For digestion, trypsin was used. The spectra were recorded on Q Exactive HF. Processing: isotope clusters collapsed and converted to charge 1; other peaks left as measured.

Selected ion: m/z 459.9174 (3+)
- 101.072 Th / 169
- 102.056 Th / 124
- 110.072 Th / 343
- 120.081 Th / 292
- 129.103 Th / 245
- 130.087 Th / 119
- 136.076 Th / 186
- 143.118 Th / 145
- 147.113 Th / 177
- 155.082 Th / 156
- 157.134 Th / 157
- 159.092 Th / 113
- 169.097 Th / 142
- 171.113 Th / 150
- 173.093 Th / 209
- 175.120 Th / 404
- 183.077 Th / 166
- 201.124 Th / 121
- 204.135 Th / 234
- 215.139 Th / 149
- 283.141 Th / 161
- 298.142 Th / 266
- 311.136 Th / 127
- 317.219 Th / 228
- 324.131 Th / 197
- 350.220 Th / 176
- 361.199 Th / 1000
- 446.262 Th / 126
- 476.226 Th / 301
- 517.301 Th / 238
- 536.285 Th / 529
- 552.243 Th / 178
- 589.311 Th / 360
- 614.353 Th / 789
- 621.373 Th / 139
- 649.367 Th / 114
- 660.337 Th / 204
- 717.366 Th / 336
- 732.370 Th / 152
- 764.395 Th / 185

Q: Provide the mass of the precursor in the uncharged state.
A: Evaluating 3 × (m/z − 1.00728) gives 1376.730 Da.

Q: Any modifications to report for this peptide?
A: No.

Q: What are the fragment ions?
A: y1 +K 147.113, y2 +G 204.135, y3 +I 317.219, y4 +E 446.262, y5 +A 517.301, y6 +P 614.353, b3 +IVH 350.220, b5 +AD 536.285, b6 +I 649.367, b7 +D 764.395, y1-H2O 129.103, y1-NH3 130.087, a6 621.373, internal PAE 298.142, internal HAD 324.131, imm E 102.056, imm H 110.072

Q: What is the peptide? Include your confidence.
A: IVHADIDPAEIGK, probability 0.99